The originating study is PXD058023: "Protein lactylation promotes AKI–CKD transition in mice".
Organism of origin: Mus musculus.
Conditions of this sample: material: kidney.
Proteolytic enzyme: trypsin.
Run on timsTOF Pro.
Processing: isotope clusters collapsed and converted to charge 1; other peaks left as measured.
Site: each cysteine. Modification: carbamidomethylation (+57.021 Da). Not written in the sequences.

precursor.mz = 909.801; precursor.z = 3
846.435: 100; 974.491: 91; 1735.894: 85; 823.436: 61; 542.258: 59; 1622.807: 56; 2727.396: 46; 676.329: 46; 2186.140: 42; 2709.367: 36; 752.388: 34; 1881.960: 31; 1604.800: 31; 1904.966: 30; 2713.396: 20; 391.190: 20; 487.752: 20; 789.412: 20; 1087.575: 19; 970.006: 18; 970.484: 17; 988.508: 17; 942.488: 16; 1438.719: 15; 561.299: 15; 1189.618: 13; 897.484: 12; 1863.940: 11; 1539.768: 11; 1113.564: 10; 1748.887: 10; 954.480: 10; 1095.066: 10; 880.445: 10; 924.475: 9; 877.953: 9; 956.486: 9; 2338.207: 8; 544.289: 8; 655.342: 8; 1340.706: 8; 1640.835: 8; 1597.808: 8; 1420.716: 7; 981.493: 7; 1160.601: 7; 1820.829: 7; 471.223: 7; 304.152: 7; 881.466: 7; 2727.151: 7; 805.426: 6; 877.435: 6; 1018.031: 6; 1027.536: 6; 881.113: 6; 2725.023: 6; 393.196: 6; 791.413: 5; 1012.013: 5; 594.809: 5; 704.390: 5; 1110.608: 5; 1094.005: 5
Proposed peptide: LDQGGAPLAGTNK(hib)ETTIQGLDGLSER
Match probability: 75%
Ion assignments: y3 = 391.190, y5 = 561.299, y6 = 676.329, y7 = 789.412, y8 = 846.435, y9 = 974.491, y9 2+ = 487.752, y10 = 1087.575, y10 2+ = 544.289, y11 2+ = 594.809, y16 2+ = 924.475, y17 = 1904.966, y18 2+ = 988.508, y20 = 2186.140, b5 = 471.223, b6 = 542.258, b8 = 752.388, b9 = 823.436, b10 = 880.445, b11 = 981.493, b13 2+ = 655.342, b14 = 1438.719, b15 = 1539.768, b16 = 1640.835, b18 = 1881.960, b19 2+ = 970.006, y9-H2O = 956.486, b9-H2O = 805.426, b14-H2O = 1420.716, b16-H2O = 1622.807, b17-H2O = 1735.894, b18-H2O = 1863.940, b20-NH3 2+ = 1018.031, b23-NH3 2+ = 1160.601, p = 2727.396